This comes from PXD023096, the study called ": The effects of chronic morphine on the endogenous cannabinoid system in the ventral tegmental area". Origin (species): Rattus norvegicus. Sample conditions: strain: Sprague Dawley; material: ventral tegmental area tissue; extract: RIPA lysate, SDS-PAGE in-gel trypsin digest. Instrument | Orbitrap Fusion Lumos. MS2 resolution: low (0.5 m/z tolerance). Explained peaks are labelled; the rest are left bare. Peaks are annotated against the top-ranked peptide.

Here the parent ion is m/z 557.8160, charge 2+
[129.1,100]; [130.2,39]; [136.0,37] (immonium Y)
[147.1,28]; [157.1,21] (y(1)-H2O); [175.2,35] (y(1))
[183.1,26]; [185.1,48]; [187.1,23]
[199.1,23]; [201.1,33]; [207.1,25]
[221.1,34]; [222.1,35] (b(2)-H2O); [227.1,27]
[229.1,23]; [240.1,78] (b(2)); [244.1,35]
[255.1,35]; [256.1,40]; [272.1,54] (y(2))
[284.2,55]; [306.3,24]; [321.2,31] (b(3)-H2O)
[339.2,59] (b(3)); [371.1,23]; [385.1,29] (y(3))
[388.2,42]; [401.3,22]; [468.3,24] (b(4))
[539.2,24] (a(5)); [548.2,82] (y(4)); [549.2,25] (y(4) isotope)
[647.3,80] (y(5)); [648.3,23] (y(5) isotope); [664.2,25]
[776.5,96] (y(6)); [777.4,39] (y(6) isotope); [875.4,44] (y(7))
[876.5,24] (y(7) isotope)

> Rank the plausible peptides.
[-17.0265]-QKVEVYLPR (99%)

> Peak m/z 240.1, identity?
The ion at m/z 240.1 is b(2), corresponding to the first 2 residues (QK), charge 1+.

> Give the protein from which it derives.
Neuroserpin (Serpini1, Q9JLD2), residues 286 to 294.